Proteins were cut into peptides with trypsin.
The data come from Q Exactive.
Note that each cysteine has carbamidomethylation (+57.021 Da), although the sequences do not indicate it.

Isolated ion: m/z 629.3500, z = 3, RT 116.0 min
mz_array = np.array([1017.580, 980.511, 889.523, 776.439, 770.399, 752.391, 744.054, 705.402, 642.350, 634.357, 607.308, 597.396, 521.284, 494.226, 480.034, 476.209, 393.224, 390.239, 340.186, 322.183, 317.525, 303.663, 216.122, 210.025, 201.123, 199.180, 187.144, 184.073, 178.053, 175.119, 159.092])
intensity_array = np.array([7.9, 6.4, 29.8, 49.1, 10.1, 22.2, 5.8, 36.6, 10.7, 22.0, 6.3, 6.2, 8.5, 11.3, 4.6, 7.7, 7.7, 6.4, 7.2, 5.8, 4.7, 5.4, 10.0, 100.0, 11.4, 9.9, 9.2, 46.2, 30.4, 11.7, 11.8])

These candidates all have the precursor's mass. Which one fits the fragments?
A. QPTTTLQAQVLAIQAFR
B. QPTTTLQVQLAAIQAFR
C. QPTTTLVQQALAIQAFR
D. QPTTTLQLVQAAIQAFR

Best fit: B
b and y ions matched: 8 for A, 11 for B, 9 for C and 9 for D.

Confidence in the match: 90%
Peak assignments:
175.12 y1+
322.18 y2+
393.22 y3+
521.28 y4+
634.36 y5+
642.35 b6+
705.40 y6+
752.39 b7-H2O+
770.40 b7+
776.44 y7+
889.52 y8+
980.51 b9-NH3+
1017.58 y9+